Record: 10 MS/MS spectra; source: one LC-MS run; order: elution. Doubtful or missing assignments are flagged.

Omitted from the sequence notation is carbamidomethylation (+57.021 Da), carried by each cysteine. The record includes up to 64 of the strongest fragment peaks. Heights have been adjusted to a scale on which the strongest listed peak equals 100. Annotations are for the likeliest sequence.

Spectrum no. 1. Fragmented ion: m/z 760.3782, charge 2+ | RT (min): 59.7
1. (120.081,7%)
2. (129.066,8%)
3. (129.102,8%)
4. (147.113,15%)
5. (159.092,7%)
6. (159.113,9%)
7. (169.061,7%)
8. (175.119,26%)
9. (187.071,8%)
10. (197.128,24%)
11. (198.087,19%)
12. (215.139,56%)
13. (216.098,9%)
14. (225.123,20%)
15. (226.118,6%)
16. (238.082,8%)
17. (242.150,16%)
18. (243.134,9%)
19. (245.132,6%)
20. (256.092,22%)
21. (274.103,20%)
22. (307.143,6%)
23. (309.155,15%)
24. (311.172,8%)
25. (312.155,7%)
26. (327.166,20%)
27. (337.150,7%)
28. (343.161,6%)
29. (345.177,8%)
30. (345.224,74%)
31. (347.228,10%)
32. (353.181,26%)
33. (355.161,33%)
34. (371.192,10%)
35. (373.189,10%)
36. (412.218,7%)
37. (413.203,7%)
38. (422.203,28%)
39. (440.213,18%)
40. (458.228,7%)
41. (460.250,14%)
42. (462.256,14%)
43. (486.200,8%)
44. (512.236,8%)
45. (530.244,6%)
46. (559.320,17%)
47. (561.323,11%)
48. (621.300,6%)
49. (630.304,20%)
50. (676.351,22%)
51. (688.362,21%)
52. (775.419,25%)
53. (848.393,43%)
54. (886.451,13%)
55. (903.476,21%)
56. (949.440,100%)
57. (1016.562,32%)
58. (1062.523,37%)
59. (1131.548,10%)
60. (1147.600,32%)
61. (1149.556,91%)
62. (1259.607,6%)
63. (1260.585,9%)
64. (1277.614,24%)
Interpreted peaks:
175.12 y1
345.22 y3
460.25 y4
559.32 y5
688.36 y6
848.39 y7
949.44 y8
1062.52 y9
1149.56 y10
1277.61 y11
243.13 b2
371.19 b3
458.23 b4
1131.55 y10-H2O
1259.61 y11-H2O
1260.59 y11-NH3
630.30 y11-H2O^2
225.12 b2-H2O
353.18 b3-H2O
440.21 b4-H2O
215.14 a2
198.09 int QS-H2O
216.10 int QS
242.15 int IQ
Interpretation: Q[Deamidated]IQSLTCEVDGLR
Assignment confidence: very strong, 99%
Mods: deamidation on Q1
Share of listed intensity explained: 56%
Taxon: Homo sapiens

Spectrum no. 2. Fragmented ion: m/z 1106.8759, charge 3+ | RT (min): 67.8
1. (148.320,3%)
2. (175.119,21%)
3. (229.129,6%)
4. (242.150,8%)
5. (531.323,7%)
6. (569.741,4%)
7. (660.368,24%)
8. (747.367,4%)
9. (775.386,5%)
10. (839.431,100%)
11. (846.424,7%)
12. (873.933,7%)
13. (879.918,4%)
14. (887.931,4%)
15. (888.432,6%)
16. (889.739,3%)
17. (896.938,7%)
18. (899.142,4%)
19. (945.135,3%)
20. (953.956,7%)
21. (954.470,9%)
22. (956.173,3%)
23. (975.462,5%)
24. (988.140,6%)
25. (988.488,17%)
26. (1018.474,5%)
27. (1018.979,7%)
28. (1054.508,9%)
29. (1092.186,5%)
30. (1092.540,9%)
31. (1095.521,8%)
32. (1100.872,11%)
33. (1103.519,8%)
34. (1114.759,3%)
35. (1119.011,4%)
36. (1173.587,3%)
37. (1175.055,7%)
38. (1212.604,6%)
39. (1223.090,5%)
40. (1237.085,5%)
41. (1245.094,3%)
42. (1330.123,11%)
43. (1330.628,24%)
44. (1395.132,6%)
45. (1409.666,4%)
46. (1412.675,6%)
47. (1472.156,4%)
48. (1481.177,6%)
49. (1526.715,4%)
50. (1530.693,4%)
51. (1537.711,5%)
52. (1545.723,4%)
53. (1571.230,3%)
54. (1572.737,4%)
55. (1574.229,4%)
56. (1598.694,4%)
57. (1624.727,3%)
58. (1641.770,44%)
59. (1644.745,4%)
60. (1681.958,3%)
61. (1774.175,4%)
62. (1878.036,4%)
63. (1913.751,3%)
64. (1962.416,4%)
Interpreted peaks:
175.12 y1
531.32 y5
660.37 y6
775.39 y7
846.42 y8
975.46 y9
1103.52 y10
747.37 y13^2
839.43 y15^2
896.94 y16^2
953.96 y17^2
1018.47 y18^2
1175.06 y21^2
988.14 y26^3
242.15 b2
1212.60 b10
1412.68 b12
1526.72 b13
1641.77 b14
1237.09 b21^2
1330.12 b23^2
1572.74 b28^2
229.13 y2-NH3
887.93 y16-H2O^2
888.43 y16-NH3^2
1530.69 y27-NH3^2
1624.73 b14-NH3
1472.16 b26-NH3^2
1100.87 p-H2O^3
1018.98 y18^2+i
1330.63 b23^2+i
Interpretation: LQDETNLRLEAENN[Deamidated]LAAYRQEADEATLAR
Assignment confidence: very strong, 99%
Mods: deamidation on N14
Share of listed intensity explained: 69%
Taxon: Homo sapiens

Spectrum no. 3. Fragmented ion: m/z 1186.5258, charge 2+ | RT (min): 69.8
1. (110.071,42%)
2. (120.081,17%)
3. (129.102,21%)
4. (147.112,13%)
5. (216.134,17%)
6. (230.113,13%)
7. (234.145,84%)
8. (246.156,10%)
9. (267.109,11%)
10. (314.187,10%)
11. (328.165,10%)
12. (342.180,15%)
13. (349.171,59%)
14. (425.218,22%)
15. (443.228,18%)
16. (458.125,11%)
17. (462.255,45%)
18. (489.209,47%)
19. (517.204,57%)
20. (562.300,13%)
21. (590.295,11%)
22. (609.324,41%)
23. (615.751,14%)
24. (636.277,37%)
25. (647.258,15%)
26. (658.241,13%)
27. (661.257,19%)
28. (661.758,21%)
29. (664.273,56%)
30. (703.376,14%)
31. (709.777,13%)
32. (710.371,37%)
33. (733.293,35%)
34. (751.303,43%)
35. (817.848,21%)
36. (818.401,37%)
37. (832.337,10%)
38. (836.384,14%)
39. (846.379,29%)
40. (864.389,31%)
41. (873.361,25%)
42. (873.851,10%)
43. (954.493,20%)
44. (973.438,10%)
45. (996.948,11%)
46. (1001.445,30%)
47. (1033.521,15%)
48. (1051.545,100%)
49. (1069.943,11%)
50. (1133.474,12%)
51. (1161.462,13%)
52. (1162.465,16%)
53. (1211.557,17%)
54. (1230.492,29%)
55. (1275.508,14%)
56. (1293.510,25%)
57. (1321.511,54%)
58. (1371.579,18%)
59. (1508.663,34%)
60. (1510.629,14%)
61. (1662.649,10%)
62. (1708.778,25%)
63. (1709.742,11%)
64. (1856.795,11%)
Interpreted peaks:
147.11 y1
234.15 y2
349.17 y3
462.26 y4
609.32 y5
710.37 y6
954.49 y8
1051.55 y9
1508.66 y12
1708.78 y14
996.95 y16^2
517.20 b4
664.27 b5
751.30 b6
864.39 b7
1001.45 b8
1321.51 b10
661.26 b10^2
709.78 b11^2
129.10 y1-H2O
216.13 y2-H2O
733.29 b6-H2O
846.38 b7-H2O
873.36 b14-H2O^2
489.21 a4
636.28 a5
1293.51 a10
267.11 int EH
342.18 int PPF
443.23 int PPFT
458.13 int HCC
590.30 int PPFTF
703.38 int PPFTFL
110.07 H immonium
120.08 F immonium
661.76 b10^2+i
Interpretation: YSEHFSIHCCPPFTFLN[Deamidated]SK
Assignment confidence: very strong, 99%
Mods: deamidation on N17
Share of listed intensity explained: 74%
Taxon: Homo sapiens

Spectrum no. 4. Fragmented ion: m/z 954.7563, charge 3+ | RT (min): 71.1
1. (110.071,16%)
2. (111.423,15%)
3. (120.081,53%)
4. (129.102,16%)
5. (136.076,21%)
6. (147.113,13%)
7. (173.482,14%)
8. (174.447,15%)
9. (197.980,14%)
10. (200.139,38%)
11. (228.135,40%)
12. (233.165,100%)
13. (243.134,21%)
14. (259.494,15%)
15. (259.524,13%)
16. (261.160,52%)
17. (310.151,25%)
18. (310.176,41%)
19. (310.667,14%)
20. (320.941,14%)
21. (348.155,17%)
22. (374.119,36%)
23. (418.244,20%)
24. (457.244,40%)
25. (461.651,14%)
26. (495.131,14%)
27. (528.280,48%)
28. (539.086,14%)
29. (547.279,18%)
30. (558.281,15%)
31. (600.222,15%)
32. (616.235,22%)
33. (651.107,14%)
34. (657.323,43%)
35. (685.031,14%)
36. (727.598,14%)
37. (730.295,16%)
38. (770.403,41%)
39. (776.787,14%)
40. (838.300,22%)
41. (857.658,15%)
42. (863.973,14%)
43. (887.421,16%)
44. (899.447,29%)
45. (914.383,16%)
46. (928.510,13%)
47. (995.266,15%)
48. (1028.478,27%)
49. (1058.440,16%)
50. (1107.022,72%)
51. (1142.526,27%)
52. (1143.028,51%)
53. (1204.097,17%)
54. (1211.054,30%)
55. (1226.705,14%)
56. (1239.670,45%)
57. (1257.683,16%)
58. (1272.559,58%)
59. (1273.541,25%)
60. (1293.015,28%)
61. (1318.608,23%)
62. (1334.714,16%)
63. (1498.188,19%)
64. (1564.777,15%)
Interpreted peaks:
147.11 y1
310.18 y2
457.24 y3
528.28 y4
657.32 y5
770.40 y6
899.45 y7
1028.48 y8
1272.56 y10
261.16 b2
129.10 y1-H2O
730.30 b12-NH3^2
233.17 a2
348.16 int EAF
374.12 int EDE
110.07 H immonium
120.08 F immonium
136.08 Y immonium
Interpretation: IFRECDHSQTDSLEDEEIEAFYK with an M+1 precursor
Assignment confidence: strong, 85%
Mods: only the fixed ones
Share of listed intensity explained: 41%
Taxon: Homo sapiens

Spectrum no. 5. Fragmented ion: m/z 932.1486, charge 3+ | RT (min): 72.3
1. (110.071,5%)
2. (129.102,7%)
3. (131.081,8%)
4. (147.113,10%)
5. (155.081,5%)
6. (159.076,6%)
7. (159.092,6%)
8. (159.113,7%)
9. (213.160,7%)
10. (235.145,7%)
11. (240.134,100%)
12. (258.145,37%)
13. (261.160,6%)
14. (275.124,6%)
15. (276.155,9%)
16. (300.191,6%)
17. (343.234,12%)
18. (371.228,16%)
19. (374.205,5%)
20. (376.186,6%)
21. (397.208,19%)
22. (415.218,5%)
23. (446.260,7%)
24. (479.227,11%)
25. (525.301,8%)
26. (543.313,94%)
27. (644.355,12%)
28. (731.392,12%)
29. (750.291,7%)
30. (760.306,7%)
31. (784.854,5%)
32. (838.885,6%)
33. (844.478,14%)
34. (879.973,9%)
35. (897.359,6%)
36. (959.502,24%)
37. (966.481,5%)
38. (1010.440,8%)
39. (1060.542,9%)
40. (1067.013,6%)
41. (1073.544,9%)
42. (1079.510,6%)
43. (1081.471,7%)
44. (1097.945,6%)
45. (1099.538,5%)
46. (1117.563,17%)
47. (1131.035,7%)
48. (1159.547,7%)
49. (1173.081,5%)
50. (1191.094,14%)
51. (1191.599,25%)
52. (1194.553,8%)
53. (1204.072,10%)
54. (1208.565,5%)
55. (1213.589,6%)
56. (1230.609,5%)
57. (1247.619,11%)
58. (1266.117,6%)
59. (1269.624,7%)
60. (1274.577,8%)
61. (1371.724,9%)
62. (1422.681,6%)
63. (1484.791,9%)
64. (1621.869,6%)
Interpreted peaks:
147.11 y1
276.16 y2
446.26 y4
543.31 y5
644.36 y6
731.39 y7
844.48 y8
959.50 y9
159.08 b2
258.15 b3
371.23 b4
129.10 y1-H2O
525.30 y5-H2O
240.13 b3-H2O
966.48 b17-H2O^2
1117.56 b20-NH3^2
131.08 a2
343.23 a4
155.08 int PG
213.16 int VL
261.16 int LF
275.12 int HH
300.19 int SVL
376.19 int LFD
397.21 int PGLE
110.07 H immonium
Interpretation: ASVLFDTMQHHLALNRDLSTPGLEK with an M+1 precursor
Assignment confidence: moderate, 70%
Alternatives: ASVLFDTMQHHLALN[Deamidated]RDLSTPGLEK [very weak, 10%]; ASVLFDTMQ[Deamidated]HHLALNRDLSTPGLEK [very weak, 5%]
Taxon: Homo sapiens

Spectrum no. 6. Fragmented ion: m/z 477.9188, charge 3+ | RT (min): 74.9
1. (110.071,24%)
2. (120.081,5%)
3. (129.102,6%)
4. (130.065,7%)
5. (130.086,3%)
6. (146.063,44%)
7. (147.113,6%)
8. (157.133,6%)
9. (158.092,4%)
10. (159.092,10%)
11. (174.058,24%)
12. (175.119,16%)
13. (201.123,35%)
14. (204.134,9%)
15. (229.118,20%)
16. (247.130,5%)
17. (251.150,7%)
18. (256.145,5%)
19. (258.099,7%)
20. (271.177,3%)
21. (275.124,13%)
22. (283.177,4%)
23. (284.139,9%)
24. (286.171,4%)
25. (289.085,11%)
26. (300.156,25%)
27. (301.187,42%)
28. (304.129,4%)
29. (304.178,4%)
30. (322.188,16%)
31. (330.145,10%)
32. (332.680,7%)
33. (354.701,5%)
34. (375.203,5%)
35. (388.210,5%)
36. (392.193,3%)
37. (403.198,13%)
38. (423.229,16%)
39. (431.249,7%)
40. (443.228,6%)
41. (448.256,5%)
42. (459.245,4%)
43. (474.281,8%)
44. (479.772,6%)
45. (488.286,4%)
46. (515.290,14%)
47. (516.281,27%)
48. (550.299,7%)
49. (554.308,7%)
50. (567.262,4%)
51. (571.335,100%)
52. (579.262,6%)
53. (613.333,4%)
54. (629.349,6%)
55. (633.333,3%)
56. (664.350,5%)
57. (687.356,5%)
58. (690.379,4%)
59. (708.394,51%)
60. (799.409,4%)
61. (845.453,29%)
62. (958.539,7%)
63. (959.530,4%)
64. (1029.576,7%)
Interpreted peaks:
175.12 y1
474.28 y3
571.34 y4
286.17 y4^2
708.39 y5
354.70 y5^2
845.45 y6
423.23 y6^2
958.54 y7
479.77 y7^2
1029.58 y8
515.29 y8^2
629.35 y10^2
158.09 y1-NH3
271.18 y2-NH3
554.31 y4-NH3
201.12 int DI-CO
229.12 int DI
247.13 int HH-CO
251.15 int IH
256.15 int PW-CO
275.12 int HH
284.14 int PW
300.16 int DIA
322.19 int AIH
388.21 int IHH
459.25 int AIHH
110.07 H immonium
159.09 W immonium
Interpretation: [Carbamyl]-MDIAIHHPWIR
Assignment confidence: strong, 90%
Mods: carbamylation on the N-terminus
Share of listed intensity explained: 60%
Taxon: Homo sapiens

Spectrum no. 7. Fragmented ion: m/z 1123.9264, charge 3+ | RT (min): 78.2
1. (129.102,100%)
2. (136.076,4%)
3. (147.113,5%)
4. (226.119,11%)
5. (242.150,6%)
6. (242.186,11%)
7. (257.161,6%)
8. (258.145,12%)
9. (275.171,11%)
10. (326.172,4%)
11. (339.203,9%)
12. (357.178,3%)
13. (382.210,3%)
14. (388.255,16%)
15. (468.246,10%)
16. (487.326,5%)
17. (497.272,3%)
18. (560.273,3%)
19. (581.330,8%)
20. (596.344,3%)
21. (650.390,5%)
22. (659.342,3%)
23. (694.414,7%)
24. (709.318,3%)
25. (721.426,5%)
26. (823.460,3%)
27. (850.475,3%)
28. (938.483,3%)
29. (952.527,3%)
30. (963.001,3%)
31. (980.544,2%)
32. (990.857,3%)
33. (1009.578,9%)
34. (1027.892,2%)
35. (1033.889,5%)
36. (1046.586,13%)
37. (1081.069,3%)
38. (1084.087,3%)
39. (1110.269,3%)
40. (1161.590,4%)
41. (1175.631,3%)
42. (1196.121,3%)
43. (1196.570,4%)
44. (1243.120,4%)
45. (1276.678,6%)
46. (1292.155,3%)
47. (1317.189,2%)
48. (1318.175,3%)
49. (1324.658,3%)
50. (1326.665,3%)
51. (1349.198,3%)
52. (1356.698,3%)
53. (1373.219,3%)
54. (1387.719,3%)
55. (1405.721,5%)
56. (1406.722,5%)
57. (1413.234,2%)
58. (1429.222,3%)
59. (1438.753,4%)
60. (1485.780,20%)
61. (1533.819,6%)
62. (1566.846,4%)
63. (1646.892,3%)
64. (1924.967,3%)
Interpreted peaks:
147.11 y1
275.17 y2
388.26 y3
487.33 y4
650.39 y5
721.43 y6
850.48 y7
1046.59 y9
1175.63 y10
1276.68 y11
1405.72 y12
1533.82 y13
1646.89 y14
952.53 y16^2
1373.22 y23^2
1485.78 y25^2
990.86 y25^3
497.27 b4
980.54 b8
129.10 y1-H2O
257.16 y2-H2O
258.15 y2-NH3
1387.72 y12-H2O
382.21 b3-H2O
326.17 int EPV
339.20 int PQL
468.25 int PQLE
560.27 int PVEAY
581.33 int PQLEL
659.34 int PVEAYV
694.41 int PQLELI
136.08 Y immonium
1406.72 y12+i
Interpretation: [Carbamyl]-DIKPQLELIEDEEKLKETEPVEAYVIQK
Assignment confidence: very strong, 99%
Mods: carbamylation on the N-terminus
Share of listed intensity explained: 71%
Taxon: Homo sapiens

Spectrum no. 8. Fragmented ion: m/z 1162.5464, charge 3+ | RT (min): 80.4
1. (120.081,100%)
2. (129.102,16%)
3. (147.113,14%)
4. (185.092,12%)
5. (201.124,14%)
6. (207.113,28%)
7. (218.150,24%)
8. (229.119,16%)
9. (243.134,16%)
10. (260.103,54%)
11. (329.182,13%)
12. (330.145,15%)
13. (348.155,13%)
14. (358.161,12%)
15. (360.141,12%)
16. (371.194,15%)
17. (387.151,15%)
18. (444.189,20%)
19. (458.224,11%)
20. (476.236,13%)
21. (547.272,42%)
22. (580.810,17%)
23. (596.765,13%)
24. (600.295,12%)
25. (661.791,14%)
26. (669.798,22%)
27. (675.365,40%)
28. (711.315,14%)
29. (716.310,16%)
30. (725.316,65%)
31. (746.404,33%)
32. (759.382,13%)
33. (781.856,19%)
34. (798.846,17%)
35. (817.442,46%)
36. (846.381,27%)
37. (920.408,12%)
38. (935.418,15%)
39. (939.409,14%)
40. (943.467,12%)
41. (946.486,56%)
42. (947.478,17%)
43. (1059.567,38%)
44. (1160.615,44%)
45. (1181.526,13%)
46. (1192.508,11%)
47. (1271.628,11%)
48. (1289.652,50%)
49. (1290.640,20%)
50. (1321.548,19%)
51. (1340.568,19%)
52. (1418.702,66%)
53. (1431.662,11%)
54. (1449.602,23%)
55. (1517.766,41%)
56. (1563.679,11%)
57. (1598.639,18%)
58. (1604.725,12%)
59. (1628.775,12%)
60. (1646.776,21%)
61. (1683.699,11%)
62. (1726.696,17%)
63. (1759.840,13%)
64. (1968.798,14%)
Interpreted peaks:
147.11 y1
218.15 y2
476.24 y4
547.27 y5
675.37 y6
746.40 y7
817.44 y8
946.49 y9
1059.57 y10
1160.62 y11
580.81 y11^2
1289.65 y12
1418.70 y13
1517.77 y14
759.38 y14^2
920.41 b15^2
129.10 y1-H2O
201.12 y2-NH3
329.18 y3-H2O
458.22 y4-H2O
260.10 b2-H2O
444.19 b4-H2O
661.79 b11-H2O^2
185.09 int PS
229.12 int EV
243.13 int IE
330.15 int PSY-H2O
348.16 int PSY
358.16 int EVE
360.14 int EET
371.19 int EQI
387.15 int QEE
120.08 F immonium
Interpretation: [Carbamyl]-SFPSYYTSHVQEEQIEVEETIEAAKAEEAK
Assignment confidence: very strong, 99%
Mods: carbamylation on the N-terminus
Share of listed intensity explained: 63%
Taxon: Homo sapiens

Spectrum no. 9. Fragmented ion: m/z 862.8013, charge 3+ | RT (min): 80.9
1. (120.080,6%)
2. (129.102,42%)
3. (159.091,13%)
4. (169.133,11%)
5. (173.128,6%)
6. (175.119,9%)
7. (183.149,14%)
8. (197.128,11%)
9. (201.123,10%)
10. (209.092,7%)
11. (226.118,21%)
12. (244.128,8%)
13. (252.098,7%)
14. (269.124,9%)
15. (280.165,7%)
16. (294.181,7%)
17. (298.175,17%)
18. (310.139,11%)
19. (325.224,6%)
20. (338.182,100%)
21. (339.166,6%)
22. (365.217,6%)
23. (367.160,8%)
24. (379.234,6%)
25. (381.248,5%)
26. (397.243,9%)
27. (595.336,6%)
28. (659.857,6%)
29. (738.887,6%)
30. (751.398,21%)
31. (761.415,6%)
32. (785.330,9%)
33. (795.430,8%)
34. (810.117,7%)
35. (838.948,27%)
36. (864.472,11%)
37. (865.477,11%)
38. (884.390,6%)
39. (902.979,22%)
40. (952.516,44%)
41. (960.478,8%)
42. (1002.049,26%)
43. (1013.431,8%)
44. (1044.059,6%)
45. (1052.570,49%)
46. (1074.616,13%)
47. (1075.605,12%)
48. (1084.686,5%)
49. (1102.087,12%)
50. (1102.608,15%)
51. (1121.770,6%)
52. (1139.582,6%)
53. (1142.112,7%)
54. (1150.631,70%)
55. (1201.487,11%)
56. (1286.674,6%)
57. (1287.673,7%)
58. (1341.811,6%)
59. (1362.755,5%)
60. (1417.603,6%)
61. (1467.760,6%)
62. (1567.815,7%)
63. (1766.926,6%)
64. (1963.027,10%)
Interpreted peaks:
175.12 y1
338.18 y2
595.34 y10^2
659.86 y11^2
738.89 y13^2
795.43 y14^2
838.95 y15^2
902.98 y16^2
952.52 y17^2
1002.05 y18^2
1052.57 y19^2
1150.63 y21^2
810.12 y22^3
1044.06 y19-NH3^2
1142.11 y21-NH3^2
269.12 b2-H2O
367.16 b3-NH3
169.13 int PV-CO
173.13 int VT-CO
197.13 int PV
201.12 int VT
280.17 int PVT-H2O
298.18 int PVT
325.22 int KPV
397.24 int PVTV
Interpretation: [Carbamyl]-DKPVTVVQSIGTEVIGTLRPDYR
Assignment confidence: very strong, 98%
Mods: carbamylation on the N-terminus
Share of listed intensity explained: 56%
Taxon: Homo sapiens

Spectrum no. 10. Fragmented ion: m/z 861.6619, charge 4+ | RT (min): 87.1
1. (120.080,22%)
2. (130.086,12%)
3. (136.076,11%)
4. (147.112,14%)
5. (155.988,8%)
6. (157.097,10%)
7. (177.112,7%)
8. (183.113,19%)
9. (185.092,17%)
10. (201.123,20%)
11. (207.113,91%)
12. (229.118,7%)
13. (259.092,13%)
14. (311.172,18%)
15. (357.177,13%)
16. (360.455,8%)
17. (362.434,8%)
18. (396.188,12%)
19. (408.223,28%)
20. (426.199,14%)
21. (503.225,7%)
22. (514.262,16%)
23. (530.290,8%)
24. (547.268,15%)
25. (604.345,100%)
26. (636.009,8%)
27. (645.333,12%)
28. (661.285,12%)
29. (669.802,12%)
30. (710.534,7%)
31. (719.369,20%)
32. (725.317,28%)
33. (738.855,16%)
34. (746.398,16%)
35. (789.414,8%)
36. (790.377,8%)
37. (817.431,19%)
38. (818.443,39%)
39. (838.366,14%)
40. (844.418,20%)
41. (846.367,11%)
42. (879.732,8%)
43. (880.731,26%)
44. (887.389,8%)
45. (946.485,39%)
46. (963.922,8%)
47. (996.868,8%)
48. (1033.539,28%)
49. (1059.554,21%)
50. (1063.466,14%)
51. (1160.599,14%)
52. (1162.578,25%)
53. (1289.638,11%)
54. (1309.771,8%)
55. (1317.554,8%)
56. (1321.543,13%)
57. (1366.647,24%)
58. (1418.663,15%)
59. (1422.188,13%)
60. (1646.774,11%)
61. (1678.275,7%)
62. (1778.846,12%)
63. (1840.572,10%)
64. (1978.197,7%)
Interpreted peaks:
147.11 y1
547.27 y5
746.40 y7
817.43 y8
946.49 y9
1059.55 y10
530.29 y10^2
1160.60 y11
1289.64 y12
645.33 y12^2
1418.66 y13
1646.77 y15
1678.28 y29^2
846.37 b7
130.09 y1-NH3
201.12 y2-NH3
1422.19 y25-H2O^2
207.11 a2
357.18 int VQE
120.08 F immonium
136.08 Y immonium
Interpretation: SFPSYYTSHVQEEQIEVEETIEAAKAEEAK with an M+1 precursor
Assignment confidence: strong, 90%
Mods: none
Share of listed intensity explained: 36%
Taxon: Homo sapiens

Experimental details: Species of origin: Homo sapiens. The sample: clinical group: histologically normal; time: adult; material: spinal cord; extract: basic reversed-phase peptide fractionation; method: basic reversed-phase fractionation, LTQ Orbitrap Elite; fraction: 02. Proteins were cut into peptides with trypsin. Fragmented by HCD.